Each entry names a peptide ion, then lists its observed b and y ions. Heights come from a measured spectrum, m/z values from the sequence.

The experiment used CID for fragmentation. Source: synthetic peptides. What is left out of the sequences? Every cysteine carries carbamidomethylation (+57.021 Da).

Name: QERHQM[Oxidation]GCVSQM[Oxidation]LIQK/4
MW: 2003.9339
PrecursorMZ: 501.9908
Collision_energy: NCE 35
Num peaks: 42
147.113 4 y1
227.114 3 b5^3
251.173 2 y4^2
258.108 15 b2
275.171 15 y2
276.126 2 b6^3
276.138 2 b4^2
295.133 1 b7^3
324.691 10 y5^2
340.167 1 b5^2
348.476 4 b8^3
381.499 7 b9^3
388.255 39 y3
388.720 39 y6^2
410.510 100 b10^3
432.236 13 y7^2
442.196 3 b7^2
453.196 10 b11^3
481.771 29 y8^2
502.208 1 b12^3
522.211 29 b8^2
531.251 6 y13^3
539.903 40 b13^3
551.268 2 b4
571.745 58 b9^2
577.597 77 b14^3
583.285 4 y14^3
590.297 3 y10^2
615.261 36 b10^2
620.283 94 b15^3
626.299 1 y15^3
648.375 48 y5
679.290 36 b11^2
679.327 36 b5
727.844 1 y12^2
752.808 31 b12^2
776.433 36 y6
796.373 1 y13^2
809.350 32 b13^2
863.466 6 y7
865.892 5 b14^2
874.424 1 y14^2

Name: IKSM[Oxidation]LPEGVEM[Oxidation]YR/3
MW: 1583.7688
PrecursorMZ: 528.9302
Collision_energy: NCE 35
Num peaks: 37
165.113 1 b3^2
175.119 3 y1
242.186 4 b2
243.112 1 y3^2
295.173 2 b5^2
307.634 7 y4^2
338.182 11 y2
343.699 7 b6^2
357.168 9 y5^2
385.679 15 y6^2
408.220 19 b7^2
436.731 10 b8^2
450.200 1 y7^2
476.254 16 b4
485.218 16 y3
486.265 35 b9^2
498.726 70 y8^2
550.786 5 b10^2
555.268 6 y9^2
589.338 33 b5
614.260 100 y4
624.304 7 b11^2
628.786 1 y10^2
672.302 21 y11^2
686.391 1 b6
705.836 4 b12^2
713.329 8 y5
736.350 10 y12^2
770.350 25 y6
815.433 17 b7
872.455 11 b8
899.393 4 y7
971.523 6 b9
996.445 3 y8
1100.566 1 b10
1109.530 1 y9
1256.565 1 y10

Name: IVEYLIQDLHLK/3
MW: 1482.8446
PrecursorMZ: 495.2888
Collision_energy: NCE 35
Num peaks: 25
147.113 1 y1
199.132 2 y3^2
213.160 64 b2
255.674 1 y4^2
260.197 4 y2
313.187 1 y5^2
342.202 7 b3
397.256 5 y3
505.266 5 b4
510.340 5 y4
571.832 40 y9^2
612.835 4 b10^2
618.350 22 b5
625.367 17 y5
669.377 1 b11^2
685.888 100 y11^2
731.434 5 b6
753.425 35 y6
859.492 1 b7
866.509 10 y7
974.519 1 b8
979.594 4 y8
1087.603 1 b9
1142.657 1 y9
1224.662 1 b10